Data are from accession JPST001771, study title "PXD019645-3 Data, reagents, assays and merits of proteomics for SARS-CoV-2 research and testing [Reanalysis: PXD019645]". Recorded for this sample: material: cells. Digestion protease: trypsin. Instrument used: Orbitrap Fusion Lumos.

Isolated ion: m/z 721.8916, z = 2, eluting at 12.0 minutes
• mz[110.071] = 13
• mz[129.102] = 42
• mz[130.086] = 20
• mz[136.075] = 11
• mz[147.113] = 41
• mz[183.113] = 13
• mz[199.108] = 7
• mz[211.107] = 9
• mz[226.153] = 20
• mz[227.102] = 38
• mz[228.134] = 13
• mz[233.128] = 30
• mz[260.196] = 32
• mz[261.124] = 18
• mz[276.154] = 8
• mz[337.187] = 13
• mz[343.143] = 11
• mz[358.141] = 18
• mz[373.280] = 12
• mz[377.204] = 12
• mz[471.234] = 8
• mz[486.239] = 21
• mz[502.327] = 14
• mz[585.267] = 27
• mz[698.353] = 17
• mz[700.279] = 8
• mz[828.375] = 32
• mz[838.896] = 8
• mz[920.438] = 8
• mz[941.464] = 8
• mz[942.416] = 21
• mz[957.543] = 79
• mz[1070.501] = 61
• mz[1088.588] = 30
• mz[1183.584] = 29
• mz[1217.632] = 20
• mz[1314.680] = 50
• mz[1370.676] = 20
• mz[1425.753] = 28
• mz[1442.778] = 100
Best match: KPEMPNMLEILK [0.99]
Calculated mass: 1441.7673 Da
Bond coverage: 9 of 11
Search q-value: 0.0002
Order not shown by the fragments: P5-M7
Peak identities:
147.11	y_1
260.20	y_2
373.28	y_3
502.33	y_4
957.54	y_8
1088.59	y_9
1217.63	y_10
1314.68	y_11
226.15	b_2
486.24	b_4
828.38	b_7
941.46	b_8
471.23	b_8(2+)
1070.50	b_9
1183.58	b_10
129.10	y_1-H2O
130.09	y_1-NH3
337.19	b_3-H2O
1442.78	prec
199.11	internal PE-CO
227.10	internal PE
343.14	internal MPN
358.14	internal PEM
585.27	internal PNMLE
698.35	internal PNMLEI
700.28	internal PEMPNM